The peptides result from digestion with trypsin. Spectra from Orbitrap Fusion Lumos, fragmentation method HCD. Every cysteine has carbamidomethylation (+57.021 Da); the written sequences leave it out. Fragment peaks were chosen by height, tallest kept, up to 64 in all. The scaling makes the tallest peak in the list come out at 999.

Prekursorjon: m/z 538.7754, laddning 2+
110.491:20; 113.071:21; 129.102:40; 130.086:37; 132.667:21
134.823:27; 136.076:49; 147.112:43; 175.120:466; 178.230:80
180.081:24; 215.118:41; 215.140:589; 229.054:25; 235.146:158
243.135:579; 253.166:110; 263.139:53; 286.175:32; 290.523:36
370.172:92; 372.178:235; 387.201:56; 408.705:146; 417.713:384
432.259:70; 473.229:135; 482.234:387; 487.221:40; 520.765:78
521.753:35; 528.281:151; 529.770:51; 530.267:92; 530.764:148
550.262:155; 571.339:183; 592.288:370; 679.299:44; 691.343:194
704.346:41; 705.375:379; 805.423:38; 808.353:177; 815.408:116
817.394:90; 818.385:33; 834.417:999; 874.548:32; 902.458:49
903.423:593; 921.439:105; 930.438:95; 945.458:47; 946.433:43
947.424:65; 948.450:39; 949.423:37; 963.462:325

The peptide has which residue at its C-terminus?
It is lysine (K).

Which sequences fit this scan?
LEEICREK
Estimated probability: 99%
Alternative assignments: none found

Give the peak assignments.
m/z 147.112: y1
m/z 432.259: y3
m/z 592.288: y4
m/z 705.375: y5
m/z 834.417: y6
m/z 417.713: y6 2+
m/z 963.462: y7
m/z 482.234: y7 2+
m/z 243.135: b2
m/z 372.178: b3
m/z 930.438: b7
m/z 129.102: y1-H2O
m/z 130.086: y1-NH3
m/z 817.394: y6-NH3
m/z 408.705: y6-H2O 2+
m/z 945.458: y7-H2O
m/z 946.433: y7-NH3
m/z 473.229: y7-H2O 2+
m/z 215.140: a2
m/z 529.770: prec-H2O 2+
m/z 530.267: prec-NH3 2+

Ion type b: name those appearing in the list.
b2, b3 and b7.